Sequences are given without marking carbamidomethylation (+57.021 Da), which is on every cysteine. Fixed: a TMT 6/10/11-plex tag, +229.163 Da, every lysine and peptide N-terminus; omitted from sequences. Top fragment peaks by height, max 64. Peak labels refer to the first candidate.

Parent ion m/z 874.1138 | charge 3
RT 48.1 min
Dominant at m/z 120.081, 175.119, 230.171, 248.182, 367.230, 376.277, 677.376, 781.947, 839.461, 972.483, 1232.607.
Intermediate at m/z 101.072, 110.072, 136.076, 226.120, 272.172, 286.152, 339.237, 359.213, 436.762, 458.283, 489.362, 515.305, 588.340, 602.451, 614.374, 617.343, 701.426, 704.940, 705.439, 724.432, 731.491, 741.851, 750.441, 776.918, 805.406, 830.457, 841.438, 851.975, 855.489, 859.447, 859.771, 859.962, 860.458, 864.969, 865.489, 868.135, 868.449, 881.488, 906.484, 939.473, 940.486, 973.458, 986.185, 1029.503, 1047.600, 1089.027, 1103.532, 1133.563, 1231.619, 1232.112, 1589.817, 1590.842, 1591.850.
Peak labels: 175.119 = y1, 677.376 = y5, 939.473 = y7, 617.343 = b4, 436.762 = b6++, 776.918 = b11++, 841.438 = b12++, 972.483 = b14++, 1029.503 = b15++, 286.152 = y2-NH3, 855.489 = b6-NH3, 101.072 = imm(Q), 120.081 = imm(F), 136.076 = imm(Y), 230.171 = cleaved tag
Match: TNTAVRPYCFIEFDNFIQR
Confidence in the match: 90%
Other contenders: none close
PTMs: only the fixed ones | Elemental formula: C116[13C]4H179N30[15N]O33S | Monoisotopic mass: 2619.3107 Da | Precursor error: +3.4 ppm | Share of listed intensity explained: 30% | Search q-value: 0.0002 | Precursor neutral mass: 2619.320 Da | Order not fixed by the main ion series: T1-A4, V5-R6, P7-I11, F13-D14, F16-Q18

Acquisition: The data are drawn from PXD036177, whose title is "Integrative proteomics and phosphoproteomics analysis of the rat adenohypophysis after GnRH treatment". Sample organism: Rattus norvegicus. Sample conditions: material: adenohypophysis; multiplexed conditions: negative control and GnRH (gonadorelin) treated. Cleaved with trypsin. Precursors were fragmented using HCD; instrument: Q Exactive HF.